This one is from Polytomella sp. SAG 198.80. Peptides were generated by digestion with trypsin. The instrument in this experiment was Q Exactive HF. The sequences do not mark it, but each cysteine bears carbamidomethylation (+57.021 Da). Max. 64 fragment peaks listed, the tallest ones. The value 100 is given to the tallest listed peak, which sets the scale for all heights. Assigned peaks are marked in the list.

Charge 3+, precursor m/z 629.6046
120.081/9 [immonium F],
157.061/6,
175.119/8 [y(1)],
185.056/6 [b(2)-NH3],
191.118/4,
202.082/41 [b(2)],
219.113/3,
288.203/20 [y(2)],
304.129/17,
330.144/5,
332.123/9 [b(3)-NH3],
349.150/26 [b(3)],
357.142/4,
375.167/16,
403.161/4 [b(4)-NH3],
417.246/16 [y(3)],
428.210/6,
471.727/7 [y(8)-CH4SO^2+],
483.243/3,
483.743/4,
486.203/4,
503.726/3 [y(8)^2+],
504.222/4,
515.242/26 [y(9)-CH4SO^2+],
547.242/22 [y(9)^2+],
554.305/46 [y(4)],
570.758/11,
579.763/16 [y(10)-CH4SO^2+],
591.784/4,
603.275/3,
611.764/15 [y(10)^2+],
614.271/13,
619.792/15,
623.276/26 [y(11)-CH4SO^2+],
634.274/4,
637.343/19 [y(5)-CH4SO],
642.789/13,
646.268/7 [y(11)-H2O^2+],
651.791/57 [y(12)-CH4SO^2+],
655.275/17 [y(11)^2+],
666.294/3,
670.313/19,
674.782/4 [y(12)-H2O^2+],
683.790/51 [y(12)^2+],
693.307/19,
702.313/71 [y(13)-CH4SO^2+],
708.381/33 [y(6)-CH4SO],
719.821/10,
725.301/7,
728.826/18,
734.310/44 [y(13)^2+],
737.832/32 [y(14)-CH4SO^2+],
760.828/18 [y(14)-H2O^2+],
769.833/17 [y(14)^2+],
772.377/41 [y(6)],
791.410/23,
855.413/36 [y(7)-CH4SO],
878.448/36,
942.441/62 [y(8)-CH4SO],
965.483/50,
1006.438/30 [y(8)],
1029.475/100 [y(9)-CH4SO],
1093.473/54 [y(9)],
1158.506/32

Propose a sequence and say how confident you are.
SNFATGSESSM[Oxidation]AM[Oxidation]HEIR
Confidence in the match: 99%
Next best: none

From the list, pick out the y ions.
y1, y2, y3, y4, y6, y8, y9, y10, y11, y12, y13 and y14.

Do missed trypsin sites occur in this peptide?
Count: 0.